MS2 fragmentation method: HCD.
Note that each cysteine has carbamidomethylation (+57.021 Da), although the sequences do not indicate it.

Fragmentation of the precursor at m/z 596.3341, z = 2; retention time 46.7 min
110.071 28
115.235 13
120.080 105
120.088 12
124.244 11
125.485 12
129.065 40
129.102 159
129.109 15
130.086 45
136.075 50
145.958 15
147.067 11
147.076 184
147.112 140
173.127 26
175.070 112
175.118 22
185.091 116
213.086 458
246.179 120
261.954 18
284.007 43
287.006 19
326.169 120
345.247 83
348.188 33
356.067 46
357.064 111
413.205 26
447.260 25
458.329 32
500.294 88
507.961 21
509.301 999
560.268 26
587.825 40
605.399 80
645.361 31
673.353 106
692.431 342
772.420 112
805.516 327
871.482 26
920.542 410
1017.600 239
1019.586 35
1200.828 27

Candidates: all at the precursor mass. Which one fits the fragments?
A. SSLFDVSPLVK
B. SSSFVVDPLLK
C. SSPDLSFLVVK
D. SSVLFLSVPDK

Result: C, SSPDLSFLVVK.

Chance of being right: 99%
Labelled peaks: {"y(1)": 147.112, "y(2)": 246.179, "y(3)": 345.247, "y(4)": 458.329, "y(5)": 605.399, "y(6)": 692.431, "y(7)": 805.516, "y(8)": 920.542, "y(9)": 1017.600, "y(9)²⁺": 509.301, "b(2)": 175.070, "y(1)-H2O": 129.102, "y(1)-NH3": 130.086, "y(9)-H2O²⁺": 500.294, "a(2)": 147.076, "precursor-NH3²⁺": 587.825, "internal SP": 185.091, "internal PD": 213.086, "internal PDL": 326.169, "internal LSF": 348.188, "internal SFLV": 447.260, "internal PDLSF": 560.268, "internal PDLSFL": 673.353, "immonium F": 120.080}